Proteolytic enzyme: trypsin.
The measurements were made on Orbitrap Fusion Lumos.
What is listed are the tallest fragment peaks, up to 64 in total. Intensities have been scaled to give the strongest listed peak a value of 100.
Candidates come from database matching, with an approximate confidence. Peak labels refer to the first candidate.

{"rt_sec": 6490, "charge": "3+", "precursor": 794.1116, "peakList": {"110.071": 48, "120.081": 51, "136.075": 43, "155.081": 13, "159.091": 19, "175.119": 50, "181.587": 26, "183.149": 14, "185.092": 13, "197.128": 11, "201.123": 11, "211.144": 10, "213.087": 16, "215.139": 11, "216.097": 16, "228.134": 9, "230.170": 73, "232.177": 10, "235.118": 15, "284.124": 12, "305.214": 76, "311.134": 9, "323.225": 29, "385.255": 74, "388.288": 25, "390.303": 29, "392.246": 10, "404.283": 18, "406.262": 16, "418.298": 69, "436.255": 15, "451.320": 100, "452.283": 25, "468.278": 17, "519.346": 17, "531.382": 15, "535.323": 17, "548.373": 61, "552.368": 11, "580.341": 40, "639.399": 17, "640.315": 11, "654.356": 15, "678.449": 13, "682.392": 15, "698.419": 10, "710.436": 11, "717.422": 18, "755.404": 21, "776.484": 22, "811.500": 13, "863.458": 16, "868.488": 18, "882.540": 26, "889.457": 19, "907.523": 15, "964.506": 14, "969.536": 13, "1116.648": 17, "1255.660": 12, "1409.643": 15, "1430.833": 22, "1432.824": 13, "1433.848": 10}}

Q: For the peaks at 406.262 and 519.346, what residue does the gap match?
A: Peak-to-peak difference 113.084; matches leucine or isoleucine (L/I), residue mass 113.084.

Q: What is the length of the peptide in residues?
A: Peptide length = 19 residues.

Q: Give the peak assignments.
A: {"y1 +R": 175.119, "y3 +PL": 385.255, "y6 +VVD": 698.419, "y7 +I": 811.500, "y8 +A": 882.540, "y10 +PH": 1116.648, "b1 +[TMTpro]-T": 406.262, "b2 +L": 519.346, "b5 +ISG": 776.484, "b6 +M": 907.523, "imm. H": 110.071, "intact tag": 305.214}

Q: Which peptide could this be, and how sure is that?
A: [TMTpro]-TLISGMIDEPHAIVVDPLR, 99%

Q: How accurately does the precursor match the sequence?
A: Taking 794.1125 as the calculated m/z, the error equals -1.1 ppm.

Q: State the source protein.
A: Prolow-density lipoprotein receptor-related protein 1 (Lrp1, Q91ZX7), residues 3995 to 4013.

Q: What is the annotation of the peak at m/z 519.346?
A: The peak at m/z 519.346 comes from b2, that is, the first 2 residues (TL), charge 1+.

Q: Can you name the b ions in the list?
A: b1, b2, b5 and b6.